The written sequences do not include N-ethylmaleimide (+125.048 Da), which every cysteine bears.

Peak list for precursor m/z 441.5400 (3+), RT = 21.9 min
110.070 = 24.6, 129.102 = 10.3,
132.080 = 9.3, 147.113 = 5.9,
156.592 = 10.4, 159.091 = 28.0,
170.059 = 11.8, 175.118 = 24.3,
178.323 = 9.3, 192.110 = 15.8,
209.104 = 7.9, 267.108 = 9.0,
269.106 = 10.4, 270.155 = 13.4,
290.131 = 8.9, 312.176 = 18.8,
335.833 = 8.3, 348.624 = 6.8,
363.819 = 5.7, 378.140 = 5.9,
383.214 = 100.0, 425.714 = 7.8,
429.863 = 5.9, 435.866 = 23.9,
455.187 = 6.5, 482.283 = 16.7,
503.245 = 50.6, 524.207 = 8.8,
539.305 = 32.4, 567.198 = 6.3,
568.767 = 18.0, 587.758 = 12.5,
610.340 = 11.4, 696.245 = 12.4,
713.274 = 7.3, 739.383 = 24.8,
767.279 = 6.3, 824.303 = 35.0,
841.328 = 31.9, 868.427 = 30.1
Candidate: WMHEEAGVAHR, 99%
Modified residues: none; Molecular formula: C57H83N19O16S; Monoisotopic mass: 1321.5986 Da; Error: -0.3 ppm; Observed mass: 1321.598 Da; Stretches of unproven order: none
Fragment annotation: immonium H = 110.07, y2 2+ = 156.59, immonium W = 159.09, y1 = 175.12, y3 2+ = 192.11, internal-AH = 209.10, internal-HE = 267.11, internal-MH = 269.11, y5 2+ = 270.16, a2 = 290.13, y2 = 312.18, y9 3+ = 335.83, y3 = 383.21, y8-H2O 2+ = 425.71, precursor-NH3 3+ = 435.87, b3 = 455.19, y4 = 482.28, y9 2+ = 503.25, y5 = 539.31, y10 2+ = 568.77, y6 = 610.34, b5 = 713.27, y7 = 739.38, b7 = 841.33, y8 = 868.43

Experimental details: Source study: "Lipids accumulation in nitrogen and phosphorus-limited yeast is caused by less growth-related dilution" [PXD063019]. The study's record names Yarrowia lipolytica and Rhodotorula toruloides. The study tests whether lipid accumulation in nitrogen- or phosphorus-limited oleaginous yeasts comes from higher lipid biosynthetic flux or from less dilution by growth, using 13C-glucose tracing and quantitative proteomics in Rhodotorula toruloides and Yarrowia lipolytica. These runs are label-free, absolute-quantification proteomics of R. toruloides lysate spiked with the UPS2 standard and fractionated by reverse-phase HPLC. The sample: strain: IFO0880; material: cells; method: label-free data-dependent acquisition, Orbitrap Fusion Lumos. Digestion enzyme: trypsin. Peptides were fragmented with HCD.